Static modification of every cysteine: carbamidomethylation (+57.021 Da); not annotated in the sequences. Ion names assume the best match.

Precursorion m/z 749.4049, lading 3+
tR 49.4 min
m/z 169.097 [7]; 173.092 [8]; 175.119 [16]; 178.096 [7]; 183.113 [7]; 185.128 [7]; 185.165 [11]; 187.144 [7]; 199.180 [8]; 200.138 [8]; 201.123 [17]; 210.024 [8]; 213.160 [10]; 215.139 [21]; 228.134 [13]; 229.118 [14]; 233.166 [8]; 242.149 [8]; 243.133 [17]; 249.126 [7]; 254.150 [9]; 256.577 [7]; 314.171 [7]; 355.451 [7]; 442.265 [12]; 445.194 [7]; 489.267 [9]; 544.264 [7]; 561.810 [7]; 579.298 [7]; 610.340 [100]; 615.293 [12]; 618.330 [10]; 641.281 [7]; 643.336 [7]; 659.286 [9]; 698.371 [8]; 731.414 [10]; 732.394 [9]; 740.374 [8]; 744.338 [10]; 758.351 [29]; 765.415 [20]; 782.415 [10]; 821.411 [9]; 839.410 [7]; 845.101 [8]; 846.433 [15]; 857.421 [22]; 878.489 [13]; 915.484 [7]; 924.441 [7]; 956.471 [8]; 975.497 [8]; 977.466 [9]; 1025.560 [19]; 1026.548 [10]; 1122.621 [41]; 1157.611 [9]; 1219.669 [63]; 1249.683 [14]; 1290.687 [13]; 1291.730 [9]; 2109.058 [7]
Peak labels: 169.097: int AP; 200.138: int QV-CO; 201.123: int ID-CO; 215.139: a2; 228.134: int QV; 229.118: int ID; 243.133: b2; 314.171: int VDV; 445.194: b4; 489.267: y4; 544.264: b5; 561.810: y9 2+; 610.340: y10 2+; 618.330: int PPFLY; 641.281: b6-H2O; 659.286: b6; 731.414: int PPFLYI; 758.351: b7; 765.415: y6; 839.410: b8-H2O; 857.421: b8; 878.489: y7; 1025.560: y8; 1122.621: y9; 1219.669: y10; 1290.687: y11
Possible identities:
1. LESDVDVVVAPPFLYIDQVK: 0.99
Modified residues: none
Formula: C105H164N22O32
Mass error: +2.1 ppm
Cleavages seen: 13 of 19
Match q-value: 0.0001
Neutral mass: 2245.193 Da
Residues whose order the peaks leave open: L1-E2, S3-D4, Y15-I16, D17-K20

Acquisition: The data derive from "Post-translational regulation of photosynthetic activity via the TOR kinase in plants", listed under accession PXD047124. Sample source (organism): Nicotiana benthamiana. Experimental condition: material: leaf; treatment: biotin labelling; extract: streptavidin enrichment of biotinylated proteins. The digest was prepared with trypsin. Instrument: Q Exactive; fragmentation: HCD.